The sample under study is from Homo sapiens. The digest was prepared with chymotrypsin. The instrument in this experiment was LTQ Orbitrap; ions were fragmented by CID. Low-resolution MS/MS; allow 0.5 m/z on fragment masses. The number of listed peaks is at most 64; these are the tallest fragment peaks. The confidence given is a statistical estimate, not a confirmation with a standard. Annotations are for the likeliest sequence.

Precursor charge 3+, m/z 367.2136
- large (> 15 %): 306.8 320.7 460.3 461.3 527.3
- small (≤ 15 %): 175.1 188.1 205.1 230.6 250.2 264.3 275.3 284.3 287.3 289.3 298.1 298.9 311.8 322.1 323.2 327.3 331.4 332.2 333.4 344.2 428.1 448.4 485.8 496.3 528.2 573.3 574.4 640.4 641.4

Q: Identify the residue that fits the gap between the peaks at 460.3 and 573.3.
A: The residue mass of leucine or isoleucine (L/I) is 113.1, which matches the gap of 113.0.

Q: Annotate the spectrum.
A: 460.3 (y_3 +VRW), 230.6 (y_3++), 573.3 (y_4 +L), 287.3 (y_4++), 428.1 (b_4), 527.3 (b_5 +V), 640.4 (b_6 +L), 320.7 (b_6++), 448.4 (b_8++ +VR), 344.2 (y_2-NH3), 311.8 (b_6-H2O++), 461.3 (y_3 isotope), 528.2 (b_5 isotope), 574.4 (y_4 isotope), 641.4 (b_6 isotope)

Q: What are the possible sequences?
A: SPKDVLVRW
P(correct): 98%
Other possibilities: none

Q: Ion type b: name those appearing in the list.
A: b4, b5, b6 and b8.

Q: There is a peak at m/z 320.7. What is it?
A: m/z 320.7 is due to b_6++, that is, the first 6 residues (SPKDVL), charge 2+.

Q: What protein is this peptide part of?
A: Immunoglobulin alpha-2 heavy chain (P0DOX2), residues 358 to 366 (other genes whose proteins hold it: 2).

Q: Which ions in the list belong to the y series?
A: y3 and y4.